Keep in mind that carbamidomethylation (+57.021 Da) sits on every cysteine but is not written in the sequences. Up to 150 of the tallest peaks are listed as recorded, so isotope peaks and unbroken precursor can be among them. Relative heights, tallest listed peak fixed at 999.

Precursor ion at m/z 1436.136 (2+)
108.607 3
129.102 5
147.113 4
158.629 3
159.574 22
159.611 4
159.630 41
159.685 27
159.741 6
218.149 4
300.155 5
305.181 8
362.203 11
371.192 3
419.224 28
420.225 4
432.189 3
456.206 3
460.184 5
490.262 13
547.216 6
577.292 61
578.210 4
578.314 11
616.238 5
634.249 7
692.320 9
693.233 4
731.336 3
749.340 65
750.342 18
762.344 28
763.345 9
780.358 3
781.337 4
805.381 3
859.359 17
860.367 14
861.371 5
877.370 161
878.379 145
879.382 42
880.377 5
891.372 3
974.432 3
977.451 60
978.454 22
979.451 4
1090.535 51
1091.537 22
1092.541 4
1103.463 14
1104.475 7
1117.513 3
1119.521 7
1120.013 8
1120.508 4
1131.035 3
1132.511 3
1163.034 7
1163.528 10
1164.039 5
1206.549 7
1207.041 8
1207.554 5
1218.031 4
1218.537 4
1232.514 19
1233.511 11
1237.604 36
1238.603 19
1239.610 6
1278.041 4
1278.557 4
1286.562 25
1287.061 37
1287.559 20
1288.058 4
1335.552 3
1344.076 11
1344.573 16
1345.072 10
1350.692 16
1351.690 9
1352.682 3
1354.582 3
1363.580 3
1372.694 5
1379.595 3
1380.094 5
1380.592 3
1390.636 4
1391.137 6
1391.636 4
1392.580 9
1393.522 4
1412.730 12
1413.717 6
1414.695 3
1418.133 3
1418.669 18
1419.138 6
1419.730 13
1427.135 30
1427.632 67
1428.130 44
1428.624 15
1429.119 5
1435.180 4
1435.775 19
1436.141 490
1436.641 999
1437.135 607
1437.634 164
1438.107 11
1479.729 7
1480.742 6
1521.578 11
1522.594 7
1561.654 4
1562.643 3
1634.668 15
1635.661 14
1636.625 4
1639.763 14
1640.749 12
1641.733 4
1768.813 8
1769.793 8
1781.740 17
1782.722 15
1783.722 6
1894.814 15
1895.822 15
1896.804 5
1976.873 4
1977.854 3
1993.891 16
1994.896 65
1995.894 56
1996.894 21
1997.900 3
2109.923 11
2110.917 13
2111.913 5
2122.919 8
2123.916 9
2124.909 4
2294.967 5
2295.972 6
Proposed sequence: LADCSSKDPEECELFLVEGDSAGGSAK
Confidence: confident
Alternatives: none
Intensity explained: 92%; Bond coverage: 26 of 26; From protein: DNA gyrase subunit B (gyrB, A0A139KTQ8); Position in protein: 419-445; Organism: Bacteroides intestinalis; Precursor neutral mass: 2870.257 Da; Order not fixed by the main ion series: none
Peak identities: 1436.641 precursor 2+ 13C; 1437.135 precursor 2+ 13C2; 1436.141 precursor 2+; 1437.634 precursor 2+ 13C3; 877.370 b(8); 878.379 b(8) 13C; 1427.632 precursor-NH3 2+; 749.340 y(9); 1994.896 y(19); 577.292 y(7); 977.451 y(11); 1995.894 y(19) 13C; 1090.535 y(12); 1428.130 precursor-NH3 2+ 13C; 879.382 b(8) 13C2; 1287.061 y(24) 2+ 13C; 1237.604 y(13); 1427.135 precursor-H2O 2+; 762.344 b(7); 419.224 y(5); 1286.562 y(24) 2+; 1091.537 y(12) 13C; 978.454 y(11) 13C; 1996.894 y(19) 13C2; 1287.559 y(24) 2+ 13C2; 1232.514 b(11); 1238.603 y(13) 13C; 750.342 y(9) 13C; 859.359 b(8)-H2O; 1781.740 b(15); 1344.573 y(25) 2+ 13C; 1350.692 y(14); 1993.891 b(17); 1428.624 precursor-NH3 2+ 13C2; 1895.822 b(16) 13C; 1894.814 b(16); 1634.668 b(14); 1103.463 b(10); 1639.763 y(16); 860.367 b(8)-H2O 13C; 1635.661 b(14) 13C; 2110.917 y(20) 13C; 490.262 y(6); 1344.076 y(25) 2+; 2109.923 y(20); 1233.511 b(11) 13C; 362.203 y(4); 1521.578 b(13); 1345.072 y(25) 2+ 13C2; 1163.528 y(22) 2+ 13C; 1351.690 y(14) 13C; 2123.916 b(18) 13C; 763.345 b(7) 13C; 692.320 y(8); 305.181 y(3); 1207.041 y(23) 2+ 13C; 1120.013 y(21) 2+ 13C; 1768.813 y(17); 2122.919 b(18); 1522.594 b(13) 13C; 1479.729 y(15); 634.249 b(6); 1163.034 y(22) 2+; 1206.549 y(23) 2+; 1104.475 b(10) 13C; 1119.521 y(21) 2+; 1480.742 y(15) 13C; 547.216 b(5); 2295.972 b(20) 13C; 1239.610 y(13) 13C2; 300.155 b(3); 616.238 b(6)-H2O; 129.102 y(1)-H2O; 460.184 b(4); 2111.913 y(20) 13C2; 1429.119 precursor-NH3 2+ 13C3; 2294.967 b(20); 1380.094 y(26) 2+ 13C; 1164.039 y(22) 2+ 13C2; 861.371 b(8)-H2O 13C2; 420.225 y(5) 13C; 1120.508 y(21) 2+ 13C2; 1218.537 b(22)-H2O 2+ 13C; 1976.873 b(17)-NH3; 1092.541 y(12) 13C2; 1278.041 y(24)-NH3 2+; 218.149 y(2); 1288.058 y(24) 2+ 13C3; 979.451 y(11) 13C2; 2124.909 b(18) 13C2; 1218.031 b(22)-H2O 2+; 147.113 y(1); 1335.552 y(25)-NH3 2+; 891.372 b(15) 2+; 1380.592 y(26) 2+ 13C2; 1379.595 y(26) 2+; 974.432 b(9); 432.189 a(4); 1997.900 y(19) 13C3; 731.336 y(9)-H2O; 1354.582 b(26)-NH3 2+; 1352.682 y(14) 13C2

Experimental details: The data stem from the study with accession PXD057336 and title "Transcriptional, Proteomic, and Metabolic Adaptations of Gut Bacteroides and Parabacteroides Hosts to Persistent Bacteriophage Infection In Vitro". Digest: trypsin. Peptides were fragmented with HCD and the spectra were recorded on Orbitrap Exploris 480.